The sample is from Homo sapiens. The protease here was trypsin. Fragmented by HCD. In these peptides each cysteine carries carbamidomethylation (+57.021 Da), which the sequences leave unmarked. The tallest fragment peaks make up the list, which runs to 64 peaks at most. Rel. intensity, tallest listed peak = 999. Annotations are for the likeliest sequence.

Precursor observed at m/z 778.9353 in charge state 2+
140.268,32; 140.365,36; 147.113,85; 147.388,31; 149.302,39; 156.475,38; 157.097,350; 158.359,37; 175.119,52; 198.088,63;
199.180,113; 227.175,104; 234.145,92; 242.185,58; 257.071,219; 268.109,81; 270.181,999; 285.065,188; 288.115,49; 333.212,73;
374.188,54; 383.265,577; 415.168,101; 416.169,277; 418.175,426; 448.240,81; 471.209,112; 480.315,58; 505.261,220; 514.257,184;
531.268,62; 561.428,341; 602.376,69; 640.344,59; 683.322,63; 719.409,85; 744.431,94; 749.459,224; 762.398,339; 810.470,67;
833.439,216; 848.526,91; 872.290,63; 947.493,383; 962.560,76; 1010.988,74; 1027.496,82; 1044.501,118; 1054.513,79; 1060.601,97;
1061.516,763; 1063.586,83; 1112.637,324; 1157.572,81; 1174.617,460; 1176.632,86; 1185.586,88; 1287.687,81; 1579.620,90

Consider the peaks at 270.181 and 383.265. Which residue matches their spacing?
The residue mass of leucine or isoleucine (L/I) is 113.084, which matches the gap of 113.084.

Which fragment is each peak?
147.11 y1, 234.15 y2, 333.21 y3, 448.24 y4, 505.26 y5, 762.40 y8, 833.44 y9, 1061.52 y11, 531.27 y11^2, 1174.62 y12, 1287.69 y13, 157.10 b1, 270.18 b2, 383.27 b3, 1044.50 y11-NH3, 1157.57 y12-NH3, 242.19 a2, 199.18 int(LL-CO), 227.18 int(LL)

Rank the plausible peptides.
1. (+43.01)-LLLINNAGSLGDVSK, 0.99

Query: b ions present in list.
b1, b2 and b3.

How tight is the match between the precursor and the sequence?
The m/z should be 778.9358 in theory, so the error is -0.6 ppm.

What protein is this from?
Sepiapterin reductase (SPR, P35270), residues 95 to 109.

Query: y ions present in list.
y1, y2, y3, y4, y5, y8, y9, y11, y12 and y13.